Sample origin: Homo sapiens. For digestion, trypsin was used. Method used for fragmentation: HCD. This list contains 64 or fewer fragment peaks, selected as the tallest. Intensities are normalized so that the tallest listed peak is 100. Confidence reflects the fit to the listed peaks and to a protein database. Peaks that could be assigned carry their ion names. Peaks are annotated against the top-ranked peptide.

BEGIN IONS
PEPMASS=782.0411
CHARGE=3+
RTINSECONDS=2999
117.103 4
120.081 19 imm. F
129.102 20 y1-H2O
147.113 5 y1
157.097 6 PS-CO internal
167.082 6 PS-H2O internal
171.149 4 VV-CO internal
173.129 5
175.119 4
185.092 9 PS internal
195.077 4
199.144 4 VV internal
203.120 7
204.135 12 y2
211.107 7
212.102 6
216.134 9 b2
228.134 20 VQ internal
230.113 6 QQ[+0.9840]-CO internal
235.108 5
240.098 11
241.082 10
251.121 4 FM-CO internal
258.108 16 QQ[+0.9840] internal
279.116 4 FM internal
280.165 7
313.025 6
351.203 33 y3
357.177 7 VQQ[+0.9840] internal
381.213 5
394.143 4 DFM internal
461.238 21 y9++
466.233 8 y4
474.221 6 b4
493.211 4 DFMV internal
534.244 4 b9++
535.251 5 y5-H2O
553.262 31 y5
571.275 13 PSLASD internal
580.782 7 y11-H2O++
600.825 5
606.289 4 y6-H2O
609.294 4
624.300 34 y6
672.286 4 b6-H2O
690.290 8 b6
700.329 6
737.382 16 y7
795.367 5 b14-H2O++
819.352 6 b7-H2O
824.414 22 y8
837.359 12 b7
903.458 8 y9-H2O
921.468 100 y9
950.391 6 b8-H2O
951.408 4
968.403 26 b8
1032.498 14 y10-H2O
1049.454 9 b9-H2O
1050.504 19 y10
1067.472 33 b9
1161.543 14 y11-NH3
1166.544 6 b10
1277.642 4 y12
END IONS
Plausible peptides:
  SKEETDFMVVQQ[+0.9840]PSLASDFGK [strong]
Mods: deamidation on Q12; Protein: Suppressor of cytokine signaling 6 (SOCS6, O14544); Residues: 18-38; Protein's organism: Homo sapiens; Residues whose order the peaks leave open: S1-K2, T5-D6